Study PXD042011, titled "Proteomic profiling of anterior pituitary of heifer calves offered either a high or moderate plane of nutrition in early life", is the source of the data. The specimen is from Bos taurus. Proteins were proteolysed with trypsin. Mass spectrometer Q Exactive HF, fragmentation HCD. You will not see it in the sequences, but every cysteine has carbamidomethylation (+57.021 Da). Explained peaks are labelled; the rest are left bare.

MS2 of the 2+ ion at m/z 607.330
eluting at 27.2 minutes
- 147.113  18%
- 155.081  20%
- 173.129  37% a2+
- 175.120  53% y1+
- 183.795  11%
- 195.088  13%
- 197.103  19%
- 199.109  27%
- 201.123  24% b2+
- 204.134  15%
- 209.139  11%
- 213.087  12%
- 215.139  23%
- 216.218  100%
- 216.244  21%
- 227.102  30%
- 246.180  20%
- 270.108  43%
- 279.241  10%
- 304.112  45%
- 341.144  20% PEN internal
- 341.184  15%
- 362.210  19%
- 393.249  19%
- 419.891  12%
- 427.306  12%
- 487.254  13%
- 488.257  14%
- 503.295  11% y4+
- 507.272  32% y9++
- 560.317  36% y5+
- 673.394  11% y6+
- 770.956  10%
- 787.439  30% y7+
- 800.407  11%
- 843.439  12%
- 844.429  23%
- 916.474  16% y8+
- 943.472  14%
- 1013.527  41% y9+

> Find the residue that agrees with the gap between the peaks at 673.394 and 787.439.
Measured gap 114.045 versus residue mass 114.043: a match to asparagine (N).

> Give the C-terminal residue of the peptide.
Arginine [R].

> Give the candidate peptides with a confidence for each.
* VTPENLGQTVR (0.99)

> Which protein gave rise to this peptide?
LRR binding FLII interacting protein 1 (LRRFIP1, A0A3Q1MHP5), residues 1030 to 1040.

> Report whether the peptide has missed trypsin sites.
There are none.

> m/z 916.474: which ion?
m/z 916.474 = y8+; the last 8 residues (ENLGQTVR), charge 1+.